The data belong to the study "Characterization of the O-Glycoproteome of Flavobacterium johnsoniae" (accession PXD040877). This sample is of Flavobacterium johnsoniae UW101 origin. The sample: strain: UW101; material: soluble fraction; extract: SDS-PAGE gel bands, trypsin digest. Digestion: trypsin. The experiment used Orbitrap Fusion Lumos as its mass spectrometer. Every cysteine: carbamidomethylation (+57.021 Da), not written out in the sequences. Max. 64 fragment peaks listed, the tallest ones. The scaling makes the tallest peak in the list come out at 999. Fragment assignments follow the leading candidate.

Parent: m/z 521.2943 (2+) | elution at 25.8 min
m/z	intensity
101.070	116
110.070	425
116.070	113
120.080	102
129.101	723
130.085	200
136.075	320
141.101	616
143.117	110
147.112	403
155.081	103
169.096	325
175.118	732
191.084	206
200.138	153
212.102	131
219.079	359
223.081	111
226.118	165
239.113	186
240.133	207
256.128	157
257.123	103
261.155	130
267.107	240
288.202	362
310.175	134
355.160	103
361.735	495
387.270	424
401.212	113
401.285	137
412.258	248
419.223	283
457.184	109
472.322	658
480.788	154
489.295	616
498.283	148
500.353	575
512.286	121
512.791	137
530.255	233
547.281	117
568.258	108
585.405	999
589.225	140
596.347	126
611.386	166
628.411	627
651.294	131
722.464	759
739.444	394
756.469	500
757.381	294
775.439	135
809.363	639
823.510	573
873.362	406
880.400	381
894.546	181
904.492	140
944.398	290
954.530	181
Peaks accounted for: 110.07 Imm-H; 155.08 b2-CH4SO; 175.12 y1; 191.08 a2; 219.08 b2; 256.13 b3-CH4SO; 288.20 y2; 361.74 y6^2; 401.29 y3; 412.26 y7^2; 457.18 b4; 472.32 y4; 489.30 prec-CH4SO^2; 512.29 prec-H2O^2; 512.79 prec-H2O^2+i; 585.41 y5; 722.46 y6; 823.51 y7; 894.55 y8
Leading candidate: M[+15.9949]ATHLALLR
Conf.: secure
Mods: oxidation on M1 | Molecular formula: C45H80N14O12S | Calculated mass: 1040.5801 Da | Intensity explained: 39% | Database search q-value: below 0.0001 | Measured neutral mass: 1040.574 Da